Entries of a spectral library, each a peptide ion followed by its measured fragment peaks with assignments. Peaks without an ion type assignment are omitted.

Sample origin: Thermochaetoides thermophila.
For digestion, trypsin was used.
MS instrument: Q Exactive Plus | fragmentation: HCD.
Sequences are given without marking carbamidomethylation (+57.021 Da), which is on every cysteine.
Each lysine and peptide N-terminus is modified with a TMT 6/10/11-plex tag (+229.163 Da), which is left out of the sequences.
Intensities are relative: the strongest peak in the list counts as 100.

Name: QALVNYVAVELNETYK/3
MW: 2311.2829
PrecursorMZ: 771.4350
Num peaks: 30
136.075 61 immonium Y
143.117 7 int(VA-CO)
171.112 10 int(VA)
229.118 8 int(VE)
230.170 35 whole tag
376.275 62 y1
429.264 7 b2
539.338 40 y2
542.349 24 b3
640.386 43 y3
641.416 26 b4
751.415 8 y4-H2O
755.460 100 b5
769.429 24 y4
866.448 8 y5-NH3
883.471 44 y5
890.533 6 a6
918.524 73 b6
979.529 7 y6-NH3
996.553 18 y6
1017.593 23 b7
1088.627 28 b8
1108.574 6 y7-NH3
1125.602 14 y7
1187.701 6 b9
1278.676 6 y9-NH3
1295.694 7 y9
1296.703 7 y9 iso1
1316.746 6 b10
1317.739 6 b10 iso1
Probability correct: 99%